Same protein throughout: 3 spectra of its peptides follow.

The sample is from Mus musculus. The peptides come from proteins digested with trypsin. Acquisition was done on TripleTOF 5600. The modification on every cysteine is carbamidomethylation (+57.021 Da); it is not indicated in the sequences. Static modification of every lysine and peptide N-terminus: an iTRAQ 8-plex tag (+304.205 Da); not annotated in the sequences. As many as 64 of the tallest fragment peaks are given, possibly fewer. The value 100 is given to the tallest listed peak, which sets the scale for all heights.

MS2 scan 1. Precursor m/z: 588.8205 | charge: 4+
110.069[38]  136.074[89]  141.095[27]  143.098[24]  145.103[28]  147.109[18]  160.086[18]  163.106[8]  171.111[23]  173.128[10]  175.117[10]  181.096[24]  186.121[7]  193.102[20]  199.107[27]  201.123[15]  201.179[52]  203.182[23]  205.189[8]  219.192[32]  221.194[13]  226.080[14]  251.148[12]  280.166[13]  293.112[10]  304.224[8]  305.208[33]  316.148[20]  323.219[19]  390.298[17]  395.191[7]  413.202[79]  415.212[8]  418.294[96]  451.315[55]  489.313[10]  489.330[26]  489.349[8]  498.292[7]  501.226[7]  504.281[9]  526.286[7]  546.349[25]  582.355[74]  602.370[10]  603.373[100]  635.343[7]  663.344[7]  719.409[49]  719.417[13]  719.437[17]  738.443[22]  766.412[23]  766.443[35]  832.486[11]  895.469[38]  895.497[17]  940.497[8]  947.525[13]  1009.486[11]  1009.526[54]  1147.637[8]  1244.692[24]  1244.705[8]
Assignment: LAGGYENVPTVDIHMK (almost certain, 99%)
Fragment matches: b4 = 603.373 | b1 = 418.294 | imm(Y) = 136.074 | internal PTVD = 413.202 | y2 = 582.355 | y1 = 451.315 | b7 = 1009.526 | b6 = 895.469 | imm(H) = 110.069 | b5 = 766.443 | whole tag = 305.208 | internal PT = 199.107 | b2 = 489.330 | b3 = 546.349 | internal PT-H2O = 181.096 | y8 = 1244.692 | internal PT-CO = 171.111 | a5 = 738.443 | internal TVD = 316.148 | a1 = 390.298 | internal TV = 201.123 | y5 = 947.525 | y3 = 719.417 | internal IH = 251.148 | y4 = 832.486 | internal YE = 293.112 | internal TV-CO = 173.128 | y7 = 1147.637 | internal PTVDIH = 663.344 | internal PTVDI = 526.286

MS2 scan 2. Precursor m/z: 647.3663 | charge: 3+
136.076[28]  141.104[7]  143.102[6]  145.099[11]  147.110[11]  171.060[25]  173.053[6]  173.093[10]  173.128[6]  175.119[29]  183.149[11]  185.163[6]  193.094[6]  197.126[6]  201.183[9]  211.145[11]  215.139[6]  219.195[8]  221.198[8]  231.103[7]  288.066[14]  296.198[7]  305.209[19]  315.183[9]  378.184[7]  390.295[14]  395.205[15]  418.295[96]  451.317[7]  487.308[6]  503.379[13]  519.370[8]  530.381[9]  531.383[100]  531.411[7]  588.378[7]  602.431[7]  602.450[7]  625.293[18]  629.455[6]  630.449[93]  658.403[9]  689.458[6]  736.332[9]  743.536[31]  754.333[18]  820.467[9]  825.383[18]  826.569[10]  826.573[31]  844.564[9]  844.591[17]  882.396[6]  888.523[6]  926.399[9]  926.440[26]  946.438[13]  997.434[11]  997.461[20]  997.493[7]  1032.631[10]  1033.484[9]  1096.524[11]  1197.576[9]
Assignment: LLVITVATAETEGYR (almost certain, 99%)
Fragment matches: b2 = 531.383 | b1 = 418.295 | b3 = 630.449 | b4 = 743.536 | y1 = 175.119 | imm(Y) = 136.076 | y8 = 926.440 | y9 = 997.461 | y6 = 754.333 | y7 = 825.383 | y5 = 625.293 | b5 = 844.591 | y3 = 395.205 | a1 = 390.295 | a2 = 503.379 | internal AT-CO = 145.099 | y10 = 1096.524 | internal AT = 173.093 | b5-H2O = 826.569 | y6-H2O = 736.332 | y11 = 1197.576 | a3 = 602.450 | y3-NH3 = 378.184 | internal IT = 215.139

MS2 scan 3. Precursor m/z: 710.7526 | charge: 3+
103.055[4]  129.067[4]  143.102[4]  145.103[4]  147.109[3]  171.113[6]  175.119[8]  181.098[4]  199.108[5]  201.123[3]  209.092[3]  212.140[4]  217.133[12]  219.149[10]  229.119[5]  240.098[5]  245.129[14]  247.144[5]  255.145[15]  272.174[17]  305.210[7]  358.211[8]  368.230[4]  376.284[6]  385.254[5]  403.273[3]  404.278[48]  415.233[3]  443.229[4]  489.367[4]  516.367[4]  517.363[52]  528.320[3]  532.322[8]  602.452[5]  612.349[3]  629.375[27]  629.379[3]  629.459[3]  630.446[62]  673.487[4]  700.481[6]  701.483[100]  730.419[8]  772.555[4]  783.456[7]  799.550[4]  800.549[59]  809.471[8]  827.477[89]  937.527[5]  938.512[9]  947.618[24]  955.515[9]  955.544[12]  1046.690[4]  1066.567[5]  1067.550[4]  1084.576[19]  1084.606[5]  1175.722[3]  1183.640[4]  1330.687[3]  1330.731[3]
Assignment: VLLAVFVEQPTPFLPR (almost certain, 99%)
Fragment matches: b4 = 701.483 | y7 = 827.477 | b3 = 630.446 | b5 = 800.549 | b2 = 517.363 | b1 = 404.278 | b6 = 947.618 | y9 = 1084.576 | y2 = 272.174 | y2-NH3 = 255.145 | internal PF = 245.129 | y8 = 955.544 | internal PF-CO = 217.133 | internal VF-CO = 219.149 | y8-NH3 = 938.512 | y1 = 175.119 | y6 = 730.419 | y7-H2O = 809.471 | y4 = 532.322 | internal PFL = 358.211 | whole tag = 305.210 | a1 = 376.284 | internal AV = 171.113 | internal VF = 247.144 | internal PT = 199.108 | y3 = 385.254 | y9-H2O = 1066.567 | internal VE = 229.119 | a3 = 602.452 | y8-H2O = 937.527 | y10 = 1183.640 | y3-NH3 = 368.230 | a5 = 772.555 | internal PT-H2O = 181.098 | internal PTPF = 443.229 | b7 = 1046.690 | y9-NH3 = 1067.550 | a4 = 673.487 | a2 = 489.367 | internal VE-CO = 201.123 | y5 = 629.379 | y5-NH3 = 612.349 | y11 = 1330.731 | b8 = 1175.722

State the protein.
Multifunctional procollagen lysine hydroxylase and glycosyltransferase LH3 (Plod3, Q9R0E1).

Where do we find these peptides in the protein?
LLVITVATAETEGYR (42-56), VLLAVFVEQPTPFLPR (301-316), LAGGYENVPTVDIHMK (603-618).

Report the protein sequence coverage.
6% of the sequence (47 out of 741 residues).